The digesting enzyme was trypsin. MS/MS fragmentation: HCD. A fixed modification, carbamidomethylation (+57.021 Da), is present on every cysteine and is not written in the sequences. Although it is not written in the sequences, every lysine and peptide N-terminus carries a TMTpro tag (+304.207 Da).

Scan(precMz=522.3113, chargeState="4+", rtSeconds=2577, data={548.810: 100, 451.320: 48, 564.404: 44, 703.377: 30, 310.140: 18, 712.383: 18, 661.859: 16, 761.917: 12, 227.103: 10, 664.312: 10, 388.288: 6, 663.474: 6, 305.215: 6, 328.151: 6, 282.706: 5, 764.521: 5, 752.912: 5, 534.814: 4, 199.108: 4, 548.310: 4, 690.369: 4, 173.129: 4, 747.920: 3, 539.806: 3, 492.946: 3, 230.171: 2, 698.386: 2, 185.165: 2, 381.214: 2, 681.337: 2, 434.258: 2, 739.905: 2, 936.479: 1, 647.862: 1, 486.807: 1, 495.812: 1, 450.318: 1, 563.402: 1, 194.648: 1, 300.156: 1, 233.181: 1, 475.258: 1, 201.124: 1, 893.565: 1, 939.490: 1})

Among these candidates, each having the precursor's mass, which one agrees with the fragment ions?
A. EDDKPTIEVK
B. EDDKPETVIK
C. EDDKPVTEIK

Option B, EDDKPETVIK. b and y ion matches: 7 for A, 13 for B and 9 for C.

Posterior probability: 0.99
Fragment assignments:
y1	451.320
y2	564.404
y2(2+)	282.706
y3	663.474
y4	764.521
y5	893.565
y6(2+)	495.812
b1	434.258
b3	664.312
b4(2+)	548.810
b6(2+)	661.859
b7(2+)	712.383
b8(2+)	761.917
y6-H2O(2+)	486.807
b4-H2O(2+)	539.806
b7-H2O(2+)	703.377
b8-H2O(2+)	752.912
int. TV-CO	173.129
int. PE-CO	199.108
int. TV	201.124
int. PE	227.103
int. PET-H2O	310.140
int. PET	328.151
intact tag	305.215